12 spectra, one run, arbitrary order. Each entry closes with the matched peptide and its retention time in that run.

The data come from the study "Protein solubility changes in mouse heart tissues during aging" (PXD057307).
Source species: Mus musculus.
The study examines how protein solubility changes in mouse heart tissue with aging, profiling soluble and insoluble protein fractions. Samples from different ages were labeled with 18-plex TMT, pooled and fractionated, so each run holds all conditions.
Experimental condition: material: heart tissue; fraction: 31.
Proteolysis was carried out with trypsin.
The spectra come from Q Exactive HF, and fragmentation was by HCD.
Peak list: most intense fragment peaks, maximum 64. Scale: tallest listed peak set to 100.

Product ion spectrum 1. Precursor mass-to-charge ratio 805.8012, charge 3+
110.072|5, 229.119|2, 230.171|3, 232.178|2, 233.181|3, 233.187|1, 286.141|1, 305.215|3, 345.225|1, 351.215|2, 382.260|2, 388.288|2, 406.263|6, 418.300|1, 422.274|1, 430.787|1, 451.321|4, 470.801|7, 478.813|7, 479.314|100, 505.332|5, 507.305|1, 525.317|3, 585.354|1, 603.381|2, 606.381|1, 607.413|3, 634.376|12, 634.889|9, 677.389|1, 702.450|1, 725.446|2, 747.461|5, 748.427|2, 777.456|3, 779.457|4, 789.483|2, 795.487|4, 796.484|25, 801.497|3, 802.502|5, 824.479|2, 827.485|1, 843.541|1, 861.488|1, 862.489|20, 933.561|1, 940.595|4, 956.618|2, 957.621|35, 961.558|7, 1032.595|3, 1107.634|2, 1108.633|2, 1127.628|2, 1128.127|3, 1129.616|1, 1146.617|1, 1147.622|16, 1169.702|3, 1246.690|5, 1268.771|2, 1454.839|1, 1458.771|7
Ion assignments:
- y1 +K[TMTpro], 451.321
- y3 +GV, 607.413
- y4++ +R, 382.260
- y5++ +P, 430.787
- y6 +P, 957.621
- y6++, 479.314
- y8 +PD, 1169.702
- y8++, 585.354
- y9 +V, 1268.771
- y9++, 634.889
- y11 +AD, 1454.839
- y12++ +V, 777.456
- b1 +[TMTpro]-T, 406.263
- b2 +V, 505.332
- b3 +E, 634.376
- b4 +L, 747.461
- b5 +D, 862.489
- b6 +V, 961.558
- b7 +A, 1032.595
- b8 +D, 1147.622
- b9 +V, 1246.690
- b11 +PD, 1458.771
- y5-NH3, 843.541
- y5-NH3++, 422.274
- y6-NH3, 940.595
- y6-NH3++, 470.801
- b8-H2O, 1129.616
- a3, 606.381
- a6, 933.561
- int VE, 229.119
- int DVA, 286.141
- int PPR, 351.215
- int PPRGV, 507.305
- tag ion, 305.215
Proposed peptides:
1) [TMTpro]-TVELDVADVPDPPRGVK[TMTpro] | confident, 99%
Eluted at 49.1 min

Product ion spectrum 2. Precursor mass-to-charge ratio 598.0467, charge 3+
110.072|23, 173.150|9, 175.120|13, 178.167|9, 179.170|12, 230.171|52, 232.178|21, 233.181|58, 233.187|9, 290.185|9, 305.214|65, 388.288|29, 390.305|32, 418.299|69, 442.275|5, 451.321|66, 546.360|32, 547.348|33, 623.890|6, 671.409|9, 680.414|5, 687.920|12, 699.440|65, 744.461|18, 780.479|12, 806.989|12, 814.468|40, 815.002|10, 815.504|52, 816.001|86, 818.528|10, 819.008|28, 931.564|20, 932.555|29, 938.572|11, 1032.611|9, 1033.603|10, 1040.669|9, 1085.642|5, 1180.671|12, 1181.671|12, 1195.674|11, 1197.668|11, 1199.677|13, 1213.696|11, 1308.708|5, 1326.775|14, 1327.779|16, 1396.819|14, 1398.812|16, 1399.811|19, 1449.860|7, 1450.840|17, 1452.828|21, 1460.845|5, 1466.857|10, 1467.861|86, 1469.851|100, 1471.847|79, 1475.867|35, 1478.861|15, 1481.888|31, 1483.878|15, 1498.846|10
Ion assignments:
- y1 +K[TMTpro], 451.321
- y3 +TF, 699.440
- y4 +D, 814.468
- y5++ +K[TMTpro], 623.890
- y6++ +Q, 687.920
- b1 +[TMTpro]-I, 418.299
- b2 +Q, 546.360
- b4++ +K[TMTpro]D, 547.348
- b6++ +TF, 671.409
- a1, 390.305
- tag ion, 305.214
Proposed peptides:
1) [TMTpro]-IQK[TMTpro]DTFK[TMTpro] | confident, 98%
Eluted at 28.3 min

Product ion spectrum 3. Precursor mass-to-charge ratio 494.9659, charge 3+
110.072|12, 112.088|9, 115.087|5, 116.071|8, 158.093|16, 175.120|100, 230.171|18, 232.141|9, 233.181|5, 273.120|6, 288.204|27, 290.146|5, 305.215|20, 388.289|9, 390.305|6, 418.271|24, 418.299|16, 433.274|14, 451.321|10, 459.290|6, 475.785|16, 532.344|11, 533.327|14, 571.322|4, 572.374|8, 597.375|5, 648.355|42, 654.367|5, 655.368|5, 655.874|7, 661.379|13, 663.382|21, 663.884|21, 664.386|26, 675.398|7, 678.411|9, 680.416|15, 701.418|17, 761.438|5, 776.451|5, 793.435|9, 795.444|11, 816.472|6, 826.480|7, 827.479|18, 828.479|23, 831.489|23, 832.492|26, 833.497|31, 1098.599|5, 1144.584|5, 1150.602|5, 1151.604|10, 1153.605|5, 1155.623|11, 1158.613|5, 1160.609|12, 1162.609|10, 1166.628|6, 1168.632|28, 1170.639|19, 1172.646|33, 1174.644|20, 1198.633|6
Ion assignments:
- y1 +R, 175.120
- y2 +D, 290.146
- y4++ +IK[TMTpro], 418.271
- y5++ +D, 475.785
- b1 +[TMTpro]-L, 418.299
- b2 +D, 533.327
- b3 +D, 648.355
- b4 +I, 761.438
- b5++ +K[TMTpro], 597.375
- y1-NH3, 158.093
- y2-NH3, 273.120
- a1, 390.305
- int DDIK[TMTpro], 776.451
- imm(R-NH3), 112.088
- tag ion, 305.215
Proposed peptides:
1) [TMTpro]-LDDIK[TMTpro]DR | confident, 99%
Eluted at 23.5 min

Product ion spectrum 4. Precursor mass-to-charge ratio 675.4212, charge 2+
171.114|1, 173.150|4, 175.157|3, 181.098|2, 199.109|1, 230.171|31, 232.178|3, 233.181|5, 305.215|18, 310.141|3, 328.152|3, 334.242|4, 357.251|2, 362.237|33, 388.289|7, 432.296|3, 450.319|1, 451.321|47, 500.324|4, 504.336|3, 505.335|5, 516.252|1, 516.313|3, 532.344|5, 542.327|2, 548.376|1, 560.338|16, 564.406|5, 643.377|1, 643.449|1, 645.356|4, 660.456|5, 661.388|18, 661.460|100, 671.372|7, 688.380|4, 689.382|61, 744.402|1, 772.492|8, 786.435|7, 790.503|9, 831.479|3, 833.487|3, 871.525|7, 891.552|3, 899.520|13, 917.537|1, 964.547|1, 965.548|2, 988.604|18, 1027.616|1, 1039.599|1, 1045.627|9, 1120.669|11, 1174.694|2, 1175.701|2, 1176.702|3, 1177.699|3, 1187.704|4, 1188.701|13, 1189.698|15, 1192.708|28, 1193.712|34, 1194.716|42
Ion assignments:
- y1 +K[TMTpro], 451.321
- y2 +L, 564.406
- y3 +P, 661.460
- y4 +E, 790.503
- y5 +T, 891.552
- y6 +P, 988.604
- b1 +[TMTpro]-G, 362.237
- b3 +PT, 560.338
- b4 +E, 689.382
- b5 +P, 786.435
- b6 +L, 899.520
- y3-H2O, 643.449
- y4-H2O, 772.492
- b3-H2O, 542.327
- b4-H2O, 671.372
- a1, 334.242
- a3, 532.344
- a4, 661.388
- a6, 871.525
- int PT-CO, 171.114
- int PT-H2O, 181.098
- int PT, 199.109
- int PTE-H2O, 310.141
- int PTE, 328.152
- tag ion, 305.215
Proposed peptides:
1) [TMTpro]-GPTEPLK[TMTpro] | confident, 99%
Eluted at 22.4 min

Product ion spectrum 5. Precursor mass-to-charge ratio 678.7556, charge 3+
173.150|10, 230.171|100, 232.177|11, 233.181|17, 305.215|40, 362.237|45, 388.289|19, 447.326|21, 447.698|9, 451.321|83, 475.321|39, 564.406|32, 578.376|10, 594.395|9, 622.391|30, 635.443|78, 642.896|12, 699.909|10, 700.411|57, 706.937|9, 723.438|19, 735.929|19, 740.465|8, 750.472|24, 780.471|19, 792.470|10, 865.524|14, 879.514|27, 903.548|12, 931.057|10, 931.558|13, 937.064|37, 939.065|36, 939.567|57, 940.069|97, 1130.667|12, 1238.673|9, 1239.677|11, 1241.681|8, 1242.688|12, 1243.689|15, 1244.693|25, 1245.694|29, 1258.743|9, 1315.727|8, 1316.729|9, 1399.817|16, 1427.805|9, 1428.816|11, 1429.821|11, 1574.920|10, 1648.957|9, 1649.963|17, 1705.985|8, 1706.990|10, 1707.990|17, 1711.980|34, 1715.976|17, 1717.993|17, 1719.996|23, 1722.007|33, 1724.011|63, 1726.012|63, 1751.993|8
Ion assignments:
- y1 +K[TMTpro], 451.321
- y2 +L, 564.406
- y3 +A, 635.443
- y4 +D, 750.472
- y5 +E, 879.514
- y7++ +TK[TMTpro], 706.937
- y8++ +F, 780.471
- b1 +[TMTpro]-G, 362.237
- b2 +I, 475.321
- b3 +F, 622.391
- b4 +T, 723.438
- b5++ +K[TMTpro], 578.376
- b6++ +E, 642.896
- b7 +D, 1399.817
- b7++, 700.411
- b8++ +A, 735.929
- b9++ +L, 792.470
- a2, 447.326
- a3, 594.395
- tag ion, 305.215
Proposed peptides:
1) [TMTpro]-GIFTK[TMTpro]EDALK[TMTpro] | confident, 99%
Eluted at 44.4 min

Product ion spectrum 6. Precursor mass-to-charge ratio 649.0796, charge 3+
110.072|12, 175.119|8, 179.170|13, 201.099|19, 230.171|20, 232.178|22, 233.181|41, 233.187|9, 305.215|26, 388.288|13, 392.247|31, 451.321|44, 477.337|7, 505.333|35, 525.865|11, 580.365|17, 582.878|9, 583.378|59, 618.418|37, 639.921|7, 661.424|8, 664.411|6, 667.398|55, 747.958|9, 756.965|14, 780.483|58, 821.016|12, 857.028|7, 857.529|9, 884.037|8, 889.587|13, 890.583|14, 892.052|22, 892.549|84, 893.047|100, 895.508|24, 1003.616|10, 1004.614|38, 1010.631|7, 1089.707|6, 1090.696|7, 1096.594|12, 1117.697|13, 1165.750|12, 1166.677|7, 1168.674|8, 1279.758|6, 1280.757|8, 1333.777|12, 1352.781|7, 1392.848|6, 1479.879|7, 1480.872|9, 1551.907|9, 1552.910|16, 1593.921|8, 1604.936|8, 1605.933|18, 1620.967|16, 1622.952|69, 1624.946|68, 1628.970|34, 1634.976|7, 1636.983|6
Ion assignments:
- y1 +K[TMTpro], 451.321
- y2 +E, 580.365
- y3 +S, 667.398
- y4 +I, 780.483
- y5 +D, 895.508
- y6++ +K[TMTpro], 664.411
- b1 +[TMTpro]-S, 392.247
- b2 +L, 505.333
- b3 +L, 618.418
- b4++ +K[TMTpro], 525.865
- b5 +D, 1165.750
- b5++, 583.378
- b6++ +I, 639.921
- b8++ +SE, 747.958
- a2, 477.337
- int LK[TMTpro]D, 661.424
- tag ion, 305.215
Proposed peptides:
1) [TMTpro]-SLLK[TMTpro]DISEK[TMTpro] | confident, 99%
Eluted at 46.1 min

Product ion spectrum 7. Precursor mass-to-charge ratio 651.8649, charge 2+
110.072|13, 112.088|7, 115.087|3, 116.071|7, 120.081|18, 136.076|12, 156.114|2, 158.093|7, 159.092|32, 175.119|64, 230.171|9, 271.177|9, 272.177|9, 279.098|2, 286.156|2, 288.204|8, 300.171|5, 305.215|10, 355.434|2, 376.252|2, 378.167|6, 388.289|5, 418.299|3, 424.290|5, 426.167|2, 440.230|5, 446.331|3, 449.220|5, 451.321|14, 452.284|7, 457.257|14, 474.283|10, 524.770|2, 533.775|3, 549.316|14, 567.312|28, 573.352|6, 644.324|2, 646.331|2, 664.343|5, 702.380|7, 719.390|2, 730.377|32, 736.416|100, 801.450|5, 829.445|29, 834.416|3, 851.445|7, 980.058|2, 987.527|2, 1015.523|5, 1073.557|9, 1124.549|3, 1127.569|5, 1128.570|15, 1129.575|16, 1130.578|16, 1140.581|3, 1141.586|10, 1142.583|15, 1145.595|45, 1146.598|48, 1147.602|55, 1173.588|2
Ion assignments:
- y1 +R, 175.119
- y2 +L, 288.204
- y3 +W, 474.283
- y4 +V, 573.352
- y5 +Y, 736.416
- y6 +D, 851.445
- b1 +[TMTpro]-F, 452.284
- b2 +D, 567.312
- b3 +Y, 730.377
- b4 +V, 829.445
- b5 +W, 1015.523
- y1-NH3, 158.093
- y2-NH3, 271.177
- y3-NH3, 457.257
- y5-NH3, 719.390
- y6-NH3, 834.416
- a1, 424.290
- a3, 702.380
- a4, 801.450
- a5, 987.527
- int WL-CO, 272.177
- int DY, 279.098
- int VW, 286.156
- int WL, 300.171
- int DYV, 378.167
- int YVW, 449.220
- imm(R-NH3), 112.088
- imm(F), 120.081
- imm(Y), 136.076
- imm(W), 159.092
- tag ion, 305.215
Proposed peptides:
1) [TMTpro]-FDYVWLR | confident, 99%
Eluted at 62.4 min

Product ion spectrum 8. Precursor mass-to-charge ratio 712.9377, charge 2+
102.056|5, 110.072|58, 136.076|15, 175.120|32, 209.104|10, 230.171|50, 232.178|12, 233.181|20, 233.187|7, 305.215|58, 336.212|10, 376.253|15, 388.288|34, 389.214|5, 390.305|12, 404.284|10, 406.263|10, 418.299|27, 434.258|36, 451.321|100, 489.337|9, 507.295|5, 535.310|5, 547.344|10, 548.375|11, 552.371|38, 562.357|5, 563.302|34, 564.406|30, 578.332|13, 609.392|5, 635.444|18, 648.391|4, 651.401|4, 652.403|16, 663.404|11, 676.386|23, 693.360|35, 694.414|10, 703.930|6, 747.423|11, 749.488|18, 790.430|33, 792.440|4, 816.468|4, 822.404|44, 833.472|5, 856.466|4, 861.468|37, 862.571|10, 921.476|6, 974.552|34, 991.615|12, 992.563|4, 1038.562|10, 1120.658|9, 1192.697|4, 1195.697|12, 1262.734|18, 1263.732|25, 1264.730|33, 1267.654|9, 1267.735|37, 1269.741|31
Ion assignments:
- y1 +K[TMTpro], 451.321
- y2 +L, 564.406
- y3 +A, 635.444
- y4 +N, 749.488
- y5 +L, 862.571
- y6 +E, 991.615
- b1 +[TMTpro]-E, 434.258
- b2 +E, 563.302
- b3 +L, 676.386
- b4 +N, 790.430
- b5 +A, 861.468
- b6 +L, 974.552
- a1, 406.263
- a2, 535.310
- a3, 648.391
- a5, 833.472
- precursor-H2O++, 703.930
- imm(E), 102.056
- tag ion, 305.215
Proposed peptides:
1) [TMTpro]-EELNALK[TMTpro] | confident, 99%
Eluted at 34.6 min

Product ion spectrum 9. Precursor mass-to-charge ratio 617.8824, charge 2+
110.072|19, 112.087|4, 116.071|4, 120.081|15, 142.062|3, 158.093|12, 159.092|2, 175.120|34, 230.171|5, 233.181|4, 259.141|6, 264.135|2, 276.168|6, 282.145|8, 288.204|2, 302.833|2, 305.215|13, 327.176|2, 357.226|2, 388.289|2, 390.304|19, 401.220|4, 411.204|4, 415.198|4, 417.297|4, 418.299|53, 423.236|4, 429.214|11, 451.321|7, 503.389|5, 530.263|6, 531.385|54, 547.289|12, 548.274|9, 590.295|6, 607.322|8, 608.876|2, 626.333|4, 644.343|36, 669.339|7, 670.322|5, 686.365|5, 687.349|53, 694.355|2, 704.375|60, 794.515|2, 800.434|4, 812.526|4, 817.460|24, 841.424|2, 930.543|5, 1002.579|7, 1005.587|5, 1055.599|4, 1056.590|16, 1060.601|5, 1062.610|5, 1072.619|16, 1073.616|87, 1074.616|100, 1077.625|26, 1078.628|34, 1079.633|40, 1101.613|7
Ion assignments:
- y1 +R, 175.120
- y2 +T, 276.168
- y3 +F, 423.236
- y5 +PS, 607.322
- y6 +P, 704.375
- y7 +I, 817.460
- b1 +[TMTpro]-I, 418.299
- b2 +I, 531.385
- b5 +PPS, 812.526
- y1-NH3, 158.093
- y2-NH3, 259.141
- y5-NH3, 590.295
- y6-H2O, 686.365
- y6-NH3, 687.349
- y7-NH3, 800.434
- b5-H2O, 794.515
- a1, 390.304
- a2, 503.389
- precursor-H2O++, 608.876
- int PPS-H2O, 264.135
- int PPS, 282.145
- int PPSF, 429.214
- int PPSFT, 530.263
- imm(R-NH3), 112.087
- imm(F), 120.081
- tag ion, 305.215
Proposed peptides:
1) [TMTpro]-IIPPSFTR | confident, 99%
Eluted at 44.5 min

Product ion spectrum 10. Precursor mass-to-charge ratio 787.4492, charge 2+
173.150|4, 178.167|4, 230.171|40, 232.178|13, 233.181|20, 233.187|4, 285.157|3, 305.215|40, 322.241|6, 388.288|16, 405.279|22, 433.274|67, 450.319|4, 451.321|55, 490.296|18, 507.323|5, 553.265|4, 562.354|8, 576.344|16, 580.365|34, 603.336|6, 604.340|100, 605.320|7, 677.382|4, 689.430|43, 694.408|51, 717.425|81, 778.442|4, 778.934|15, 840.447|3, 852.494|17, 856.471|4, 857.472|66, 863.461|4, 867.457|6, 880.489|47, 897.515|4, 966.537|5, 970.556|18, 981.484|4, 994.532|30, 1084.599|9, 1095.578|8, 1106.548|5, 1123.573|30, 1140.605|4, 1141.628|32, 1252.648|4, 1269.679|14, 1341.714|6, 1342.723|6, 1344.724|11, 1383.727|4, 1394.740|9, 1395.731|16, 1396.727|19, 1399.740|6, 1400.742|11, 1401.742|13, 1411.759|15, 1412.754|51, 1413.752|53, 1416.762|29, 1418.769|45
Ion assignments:
- y1 +K[TMTpro], 451.321
- y2 +E, 580.365
- y3 +N, 694.408
- y4 +Y, 857.472
- y5 +I, 970.556
- y6 +N, 1084.599
- y7 +G, 1141.628
- b1 +[TMTpro]-Q, 433.274
- b2 +G, 490.296
- b3 +N, 604.340
- b4 +I, 717.425
- b5 +Y, 880.489
- b6 +N, 994.532
- b7 +E, 1123.573
- y2-H2O, 562.354
- y3-NH3, 677.382
- y4-NH3, 840.447
- b5-NH3, 863.461
- b7-NH3, 1106.548
- a1, 405.279
- a3, 576.344
- a4, 689.430
- a5, 852.494
- a6, 966.537
- a7, 1095.578
- precursor-H2O++, 778.442
- precursor-NH3++, 778.934
- int GNI, 285.157
- tag ion, 305.215
Proposed peptides:
1) [TMTpro]-QGNIYNEK[TMTpro] | confident, 99%
Eluted at 18.3 min

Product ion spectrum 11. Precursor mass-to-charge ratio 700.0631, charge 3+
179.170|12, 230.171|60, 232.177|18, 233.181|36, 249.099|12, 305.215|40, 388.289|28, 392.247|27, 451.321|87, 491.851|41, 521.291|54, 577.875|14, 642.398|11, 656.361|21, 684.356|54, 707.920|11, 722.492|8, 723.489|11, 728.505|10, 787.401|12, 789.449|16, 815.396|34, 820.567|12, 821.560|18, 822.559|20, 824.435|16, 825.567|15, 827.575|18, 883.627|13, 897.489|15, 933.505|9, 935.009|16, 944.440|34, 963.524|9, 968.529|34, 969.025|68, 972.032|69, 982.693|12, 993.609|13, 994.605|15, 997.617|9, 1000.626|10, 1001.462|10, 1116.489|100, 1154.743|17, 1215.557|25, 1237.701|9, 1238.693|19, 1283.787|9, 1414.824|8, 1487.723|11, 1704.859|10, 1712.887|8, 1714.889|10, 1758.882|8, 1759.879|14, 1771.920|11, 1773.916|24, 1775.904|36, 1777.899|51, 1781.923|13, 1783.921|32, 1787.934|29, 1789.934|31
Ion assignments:
- y1 +K[TMTpro], 451.321
- y2 +K[TMTpro], 883.627
- y3 +V, 982.693
- y3++, 491.851
- y5 +GD, 1154.743
- y5++, 577.875
- y6 +E, 1283.787
- y6++, 642.398
- y7 +M, 1414.824
- y7++, 707.920
- y8++ +Y, 789.449
- b1 +[TMTpro]-S, 392.247
- b2 +E, 521.291
- b3 +Y, 684.356
- b4 +M, 815.396
- b5 +E, 944.440
- b6 +G, 1001.462
- b7 +D, 1116.489
- b8 +V, 1215.557
- b9++ +K[TMTpro], 824.435
- a3, 656.361
- a4, 787.401
- tag ion, 305.215
Proposed peptides:
1) [TMTpro]-SEYMEGDVK[TMTpro]K[TMTpro] | confident, 99%
Eluted at 25.8 min

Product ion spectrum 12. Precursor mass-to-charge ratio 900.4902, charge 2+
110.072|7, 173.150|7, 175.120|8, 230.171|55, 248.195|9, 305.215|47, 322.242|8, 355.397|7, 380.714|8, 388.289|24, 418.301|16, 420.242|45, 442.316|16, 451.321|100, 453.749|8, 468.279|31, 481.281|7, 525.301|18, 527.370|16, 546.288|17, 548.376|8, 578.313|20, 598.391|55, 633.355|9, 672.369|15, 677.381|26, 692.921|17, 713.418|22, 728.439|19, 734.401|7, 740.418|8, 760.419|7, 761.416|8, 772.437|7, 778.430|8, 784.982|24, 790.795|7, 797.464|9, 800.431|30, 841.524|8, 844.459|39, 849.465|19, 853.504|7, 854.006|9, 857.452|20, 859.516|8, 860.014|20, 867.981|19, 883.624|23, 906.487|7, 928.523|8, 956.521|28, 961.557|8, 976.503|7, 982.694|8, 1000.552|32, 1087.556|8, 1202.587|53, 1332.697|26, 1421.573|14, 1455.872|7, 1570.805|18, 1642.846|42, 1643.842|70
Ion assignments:
- y1 +K[TMTpro], 451.321
- y2 +F, 598.391
- y3 +D, 713.418
- y4 +M, 844.459
- y6 +GV, 1000.552
- y9 +GFQ, 1332.697
- b1 +[TMTpro]-Y, 468.279
- b2 +G, 525.301
- b3 +F, 672.369
- b4 +Q, 800.431
- b5 +G, 857.452
- b6 +V, 956.521
- b7 +M, 1087.556
- b8 +D, 1202.587
- a4, 772.437
- a6, 928.523
- tag ion, 305.215
Proposed peptides:
1) [TMTpro]-YGFQGVMDFK[TMTpro] | confident, 99%
Eluted at 63.7 min